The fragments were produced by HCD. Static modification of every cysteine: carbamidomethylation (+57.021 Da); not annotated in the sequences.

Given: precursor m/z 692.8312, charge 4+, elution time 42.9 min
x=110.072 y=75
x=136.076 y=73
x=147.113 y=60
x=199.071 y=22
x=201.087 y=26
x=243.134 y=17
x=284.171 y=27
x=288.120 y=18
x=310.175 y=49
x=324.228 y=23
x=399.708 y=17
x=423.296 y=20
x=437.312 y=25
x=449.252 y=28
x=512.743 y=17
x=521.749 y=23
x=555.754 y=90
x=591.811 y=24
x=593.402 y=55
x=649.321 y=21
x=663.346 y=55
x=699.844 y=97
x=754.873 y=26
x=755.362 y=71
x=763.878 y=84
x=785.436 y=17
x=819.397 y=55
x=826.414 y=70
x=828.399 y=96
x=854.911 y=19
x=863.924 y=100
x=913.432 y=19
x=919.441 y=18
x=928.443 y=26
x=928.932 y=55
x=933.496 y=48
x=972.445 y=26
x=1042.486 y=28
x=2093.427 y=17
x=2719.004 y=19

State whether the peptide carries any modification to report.
Nope.

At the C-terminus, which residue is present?
Lysine, written K.

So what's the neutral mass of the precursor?
The calculation (m/z − 1.00728) × 4 returns 2767.296 Da.

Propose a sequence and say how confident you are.
1. PTHIVDYSEAEQTDEELREEIHK: 0.99

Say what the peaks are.
147.113 -> y1; 284.171 -> y2; 591.811 -> y9^2; 649.321 -> y10^2; 699.844 -> y11^2; 763.878 -> y12^2; 828.399 -> y13^2; 863.924 -> y14^2; 928.443 -> y15^2; 449.252 -> b4; 663.346 -> b6; 826.414 -> b7; 913.432 -> b8; 1042.486 -> b9; 521.749 -> b9^2; 754.873 -> y12-18^2; 755.362 -> y12-17^2; 819.397 -> y13-18^2; 854.911 -> y14-18^2; 919.441 -> y15-18^2; 512.743 -> b9-18^2; 201.087 -> EA internal; 243.134 -> EL internal; 288.120 -> SEA internal; 110.072 -> Imm-H; 136.076 -> Imm-Y

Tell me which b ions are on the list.
b4, b6, b7, b8 and b9.